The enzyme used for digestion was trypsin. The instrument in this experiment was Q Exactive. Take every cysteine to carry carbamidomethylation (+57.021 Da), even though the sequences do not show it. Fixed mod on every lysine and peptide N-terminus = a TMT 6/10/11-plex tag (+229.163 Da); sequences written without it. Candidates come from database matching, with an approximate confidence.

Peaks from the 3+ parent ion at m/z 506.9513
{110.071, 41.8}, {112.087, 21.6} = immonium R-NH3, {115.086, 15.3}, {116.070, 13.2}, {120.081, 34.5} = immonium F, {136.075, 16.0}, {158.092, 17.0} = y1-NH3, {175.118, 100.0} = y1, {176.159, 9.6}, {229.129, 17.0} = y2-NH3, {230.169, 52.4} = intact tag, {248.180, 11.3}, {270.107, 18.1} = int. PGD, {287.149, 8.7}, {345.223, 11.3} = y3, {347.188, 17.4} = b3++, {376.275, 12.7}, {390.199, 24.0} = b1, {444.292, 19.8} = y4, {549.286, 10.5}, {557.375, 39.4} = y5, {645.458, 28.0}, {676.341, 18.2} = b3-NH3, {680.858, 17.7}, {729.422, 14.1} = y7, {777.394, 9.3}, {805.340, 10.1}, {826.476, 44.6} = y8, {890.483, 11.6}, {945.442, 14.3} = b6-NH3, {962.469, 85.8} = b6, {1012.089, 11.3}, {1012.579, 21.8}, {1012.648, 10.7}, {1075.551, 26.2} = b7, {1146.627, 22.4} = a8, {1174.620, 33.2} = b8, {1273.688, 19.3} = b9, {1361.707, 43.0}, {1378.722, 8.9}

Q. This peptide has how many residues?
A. The peptide is 11 residues long.

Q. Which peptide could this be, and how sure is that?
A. CFRPGDIVVAR
Certainty: almost certain

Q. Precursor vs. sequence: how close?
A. The error is -1.2 ppm relative to the theoretical m/z of 506.9519.

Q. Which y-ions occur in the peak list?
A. y1, y3, y4, y5, y7 and y8.

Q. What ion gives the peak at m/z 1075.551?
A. What appears at m/z 1075.551 is b7, namely the first 7 residues (CFRPGDI), charge 1+.